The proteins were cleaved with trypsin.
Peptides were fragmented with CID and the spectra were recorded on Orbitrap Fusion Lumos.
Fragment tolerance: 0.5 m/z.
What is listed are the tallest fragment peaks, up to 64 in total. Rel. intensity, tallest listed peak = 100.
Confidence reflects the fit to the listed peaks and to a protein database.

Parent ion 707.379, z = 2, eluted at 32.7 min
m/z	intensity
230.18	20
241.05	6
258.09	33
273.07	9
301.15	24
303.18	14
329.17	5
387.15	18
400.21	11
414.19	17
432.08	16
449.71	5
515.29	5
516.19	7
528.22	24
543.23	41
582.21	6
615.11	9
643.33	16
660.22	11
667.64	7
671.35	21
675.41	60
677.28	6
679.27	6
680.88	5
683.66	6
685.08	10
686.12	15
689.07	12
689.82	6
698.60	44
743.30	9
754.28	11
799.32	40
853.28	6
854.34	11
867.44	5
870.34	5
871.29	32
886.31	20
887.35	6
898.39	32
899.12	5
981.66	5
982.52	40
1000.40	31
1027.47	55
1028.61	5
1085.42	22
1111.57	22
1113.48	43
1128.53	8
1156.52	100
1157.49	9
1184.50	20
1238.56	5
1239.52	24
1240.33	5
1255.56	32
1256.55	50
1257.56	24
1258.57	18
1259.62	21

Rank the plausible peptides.
  (+229.16)-VAQPELDEQR 0.99

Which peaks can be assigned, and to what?
* 303.18 = y2
* 432.08 = y3
* 660.22 = y5
* 886.31 = y7
* 1085.42 = y9
* 543.23 = y9^2
* 329.17 = b1
* 400.21 = b2
* 528.22 = b3
* 754.28 = b5
* 867.44 = b6
* 982.52 = b7
* 1111.57 = b8
* 1239.52 = b9
* 414.19 = y3-18
* 301.15 = a1
* 698.60 = prec-18^2
* 887.35 = y7 isotope
* 1240.33 = b9 isotope

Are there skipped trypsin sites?
No missed cleavages.